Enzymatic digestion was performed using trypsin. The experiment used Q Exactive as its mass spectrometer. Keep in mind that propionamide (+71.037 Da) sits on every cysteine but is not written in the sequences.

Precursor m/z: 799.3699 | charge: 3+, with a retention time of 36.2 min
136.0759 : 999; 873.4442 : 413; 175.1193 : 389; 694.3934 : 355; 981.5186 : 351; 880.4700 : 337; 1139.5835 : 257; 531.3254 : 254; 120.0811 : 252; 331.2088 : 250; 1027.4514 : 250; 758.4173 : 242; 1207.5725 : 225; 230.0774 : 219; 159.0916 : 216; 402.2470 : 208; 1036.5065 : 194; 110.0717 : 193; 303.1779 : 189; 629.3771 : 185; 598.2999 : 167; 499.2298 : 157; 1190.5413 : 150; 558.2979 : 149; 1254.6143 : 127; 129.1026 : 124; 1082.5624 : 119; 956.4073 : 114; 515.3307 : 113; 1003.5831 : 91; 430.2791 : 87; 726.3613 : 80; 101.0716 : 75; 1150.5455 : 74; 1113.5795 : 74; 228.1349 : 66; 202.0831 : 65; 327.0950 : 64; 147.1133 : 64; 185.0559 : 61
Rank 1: FDVHVGANDAYGNYDENLVQR
Assignment confidence: 99%
Modified residues: none; Formula: C104H150N30O36; Intensity explained: 58%; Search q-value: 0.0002; Precursor neutral mass: 2395.088 Da; Residues whose order the peaks leave open: F1-H4, G6-A7, N8-Y11
Assigned peaks: 101.0716 -> imm. Q, 110.0717 -> imm. H, 120.0811 -> imm. F, 136.0759 -> imm. Y, 175.1193 -> y1, 202.0831 -> internal ND-CO, 228.1349 -> internal NL, 230.0774 -> internal ND, 303.1779 -> y2, 402.2470 -> y3, 499.2298 -> b4, 515.3307 -> y4, 598.2999 -> b5, 629.3771 -> y5, 726.3613 -> b7, 758.4173 -> y6, 873.4442 -> y7, 1036.5065 -> y8, 1150.5455 -> y9, 1190.5413 -> y10-NH3, 1207.5725 -> y10